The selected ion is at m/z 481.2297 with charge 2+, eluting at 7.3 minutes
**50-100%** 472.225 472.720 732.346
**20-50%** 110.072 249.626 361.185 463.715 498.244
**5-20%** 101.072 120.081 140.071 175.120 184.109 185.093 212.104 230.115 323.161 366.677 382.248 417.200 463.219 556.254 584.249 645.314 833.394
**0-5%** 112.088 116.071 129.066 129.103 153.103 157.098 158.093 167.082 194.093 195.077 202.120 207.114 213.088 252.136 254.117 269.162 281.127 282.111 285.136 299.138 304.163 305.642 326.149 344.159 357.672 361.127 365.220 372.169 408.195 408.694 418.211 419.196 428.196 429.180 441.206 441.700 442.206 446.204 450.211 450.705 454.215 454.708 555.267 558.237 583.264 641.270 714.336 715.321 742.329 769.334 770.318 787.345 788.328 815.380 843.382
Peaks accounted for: 175.120 [y1], 304.163 [y2], 361.185 [y3], 498.244 [y4], 249.626 [y4++], 645.314 [y5], 323.161 [y5++], 732.346 [y6], 366.677 [y6++], 833.394 [y7], 417.200 [y7++], 230.115 [b2], 787.345 [b7], 158.093 [y1-NH3], 344.159 [y3-NH3], 714.336 [y6-H2O], 715.321 [y6-NH3], 357.672 [y6-H2O++], 815.380 [y7-H2O], 408.195 [y7-H2O++], 212.104 [b2-H2O], 213.088 [b2-NH3], 299.138 [b3-H2O], 446.204 [b4-H2O], 583.264 [b5-H2O], 584.249 [b5-NH3], 641.270 [b6-NH3], 769.334 [b7-H2O], 770.318 [b7-NH3], 101.072 [a1], 202.120 [a2], 472.225 [precursor-H2O++], 472.720 [precursor-NH3++], 285.136 [int(FH)], 372.169 [int(SFH)], 110.072 [Imm-H], 112.088 [Imm-R-NH3], 120.081 [Imm-F]
Putative IDs:
1) QTSFHGER (99%)
PTMs: none
Theoretical neutral mass: 960.4413 Da
Error: +3.6 ppm
Explained intensity: 79%
Cleavages seen: 7 of 7
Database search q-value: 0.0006
Measured neutral mass: 960.445 Da
Order taken from the database: none

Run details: The biological source of the sample is Desulfofundulus sp. TPOSR. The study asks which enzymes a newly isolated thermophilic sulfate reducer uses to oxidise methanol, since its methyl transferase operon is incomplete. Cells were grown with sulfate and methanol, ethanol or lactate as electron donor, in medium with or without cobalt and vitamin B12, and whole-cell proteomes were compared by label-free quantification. Cell pellets sonicated in Tris-HCl, reduced (DTT), denatured (urea), alkylated (acrylamide), protein aggregation capture on magnetic beads, trypsin digestion, C8 cleanup; nanoLC C18 50 min gradient, Orbitrap Exploris 480 MS/MS, label-free quantification. The sample: strain: TPOSR (DSM 110707); genome: GCF_011393055.1; material: cells; treatment: methanol (20 mM) as electron donor; time: mid-exponential phase. Protease used: trypsin. MS instrument: Orbitrap Exploris 480 | fragmentation: HCD.